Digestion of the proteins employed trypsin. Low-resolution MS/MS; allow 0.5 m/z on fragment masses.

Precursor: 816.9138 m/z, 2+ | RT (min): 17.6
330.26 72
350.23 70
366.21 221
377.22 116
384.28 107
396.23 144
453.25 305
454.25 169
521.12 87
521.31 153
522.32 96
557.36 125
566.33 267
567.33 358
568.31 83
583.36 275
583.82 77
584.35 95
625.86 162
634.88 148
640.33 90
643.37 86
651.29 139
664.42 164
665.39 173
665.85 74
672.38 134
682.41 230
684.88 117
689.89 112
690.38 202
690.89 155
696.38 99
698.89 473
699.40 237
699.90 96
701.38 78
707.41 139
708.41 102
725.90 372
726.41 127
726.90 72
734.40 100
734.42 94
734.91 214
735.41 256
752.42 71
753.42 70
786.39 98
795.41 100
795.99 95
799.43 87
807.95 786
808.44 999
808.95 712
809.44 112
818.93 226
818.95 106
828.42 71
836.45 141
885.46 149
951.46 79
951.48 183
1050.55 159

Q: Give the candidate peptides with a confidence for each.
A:
1. QLGNGLVDENKVEAF (confidence 99%)

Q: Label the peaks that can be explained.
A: y3+ at 366.21, y6+ at 707.41, y7+ at 836.45, y8+ at 951.48, y9+ at 1050.55, y13++ at 696.38, b6+ at 583.36, b7+ at 682.41, b13++ at 698.89, y6-NH3+ at 690.38, b4-NH3+ at 396.23, b5-NH3+ at 453.25, b6-NH3+ at 566.33, b7-H2O+ at 664.42, b7-NH3+ at 665.39, precursor-H2O++ at 807.95

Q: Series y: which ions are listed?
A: y3, y6, y7, y8, y9 and y13.

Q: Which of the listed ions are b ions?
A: b6, b7 and b13.

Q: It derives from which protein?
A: Nucleoporin NUP60 (NUP60, P39705), residues 519 to 533.